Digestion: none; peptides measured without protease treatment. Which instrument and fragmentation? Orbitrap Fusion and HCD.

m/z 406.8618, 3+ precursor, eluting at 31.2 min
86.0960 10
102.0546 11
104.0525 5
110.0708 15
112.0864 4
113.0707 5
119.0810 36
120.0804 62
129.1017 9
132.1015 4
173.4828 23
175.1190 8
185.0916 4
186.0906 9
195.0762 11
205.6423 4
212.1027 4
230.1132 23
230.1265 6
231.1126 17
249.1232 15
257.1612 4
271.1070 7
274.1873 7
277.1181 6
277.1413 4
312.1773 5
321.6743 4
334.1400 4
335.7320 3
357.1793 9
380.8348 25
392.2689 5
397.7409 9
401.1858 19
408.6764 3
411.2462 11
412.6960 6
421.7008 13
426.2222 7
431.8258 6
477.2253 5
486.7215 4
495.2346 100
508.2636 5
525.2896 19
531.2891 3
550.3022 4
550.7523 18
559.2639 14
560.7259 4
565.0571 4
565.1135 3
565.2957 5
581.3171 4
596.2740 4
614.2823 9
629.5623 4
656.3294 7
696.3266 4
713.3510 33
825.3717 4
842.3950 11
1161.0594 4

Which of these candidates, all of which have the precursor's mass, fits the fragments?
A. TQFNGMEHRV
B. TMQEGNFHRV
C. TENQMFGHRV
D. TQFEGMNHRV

It's D: TQFEGMNHRV. Matched b and y ions by option: 7 for A, 3 for B, 3 for C and 11 for D.

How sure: 99%
Fragment annotation: y8++ at 495.23, immonium F at 120.08, y6 at 713.35, b2 at 230.11, y4 at 525.29, precursor-NH3+++ at 401.19, y9-NH3++ at 550.75, immonium H at 110.07, int(FE-CO) at 249.12, y9++ at 559.26, y7++ at 421.70, y7 at 842.40, y3 at 411.25, immonium E at 102.05, y6++ at 357.18, y2 at 274.19, y5 at 656.33, y7-H2O++ at 412.70, int(FE) at 277.12, immonium M at 104.05, y4-NH3 at 508.26, y2-NH3 at 257.16, int(FEG) at 334.14, y8-NH3++ at 486.72, immonium R-NH3 at 112.09, y7-NH3 at 825.37, y6-NH3 at 696.33, b2-H2O at 212.10